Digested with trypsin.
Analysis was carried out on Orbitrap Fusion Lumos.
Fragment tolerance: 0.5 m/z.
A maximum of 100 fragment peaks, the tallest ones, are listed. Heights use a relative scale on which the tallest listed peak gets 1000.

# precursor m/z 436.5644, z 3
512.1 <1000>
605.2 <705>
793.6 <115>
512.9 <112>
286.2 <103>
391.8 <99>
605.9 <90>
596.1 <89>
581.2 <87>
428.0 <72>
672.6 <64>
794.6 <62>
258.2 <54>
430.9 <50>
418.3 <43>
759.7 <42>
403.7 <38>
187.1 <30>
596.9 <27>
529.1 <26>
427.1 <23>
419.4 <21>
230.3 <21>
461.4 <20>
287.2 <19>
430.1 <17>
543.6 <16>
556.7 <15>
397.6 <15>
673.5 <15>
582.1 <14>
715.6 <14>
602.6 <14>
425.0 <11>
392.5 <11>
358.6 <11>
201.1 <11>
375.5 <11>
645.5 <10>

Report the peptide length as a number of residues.
It has 10 residues.

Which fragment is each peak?
b2 (286.2); y9^3 (403.7); prec-H2O^3 (430.9); y7^2 (461.4); y8^2 (512.1); b9^2 (581.2); y9-H2O^2 or y9-NH3^2 (596.1); y9^2 (605.2); y6 (793.6); y6 iso1 (794.6)

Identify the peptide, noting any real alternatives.
VWTKPWESFK
ID confidence: 0.95

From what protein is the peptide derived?
Cysteine proteinase inhibitor (SELMODRAFT_418098, D8S4N5), residues 77 to 86; it is shared, with other genes numbering 1.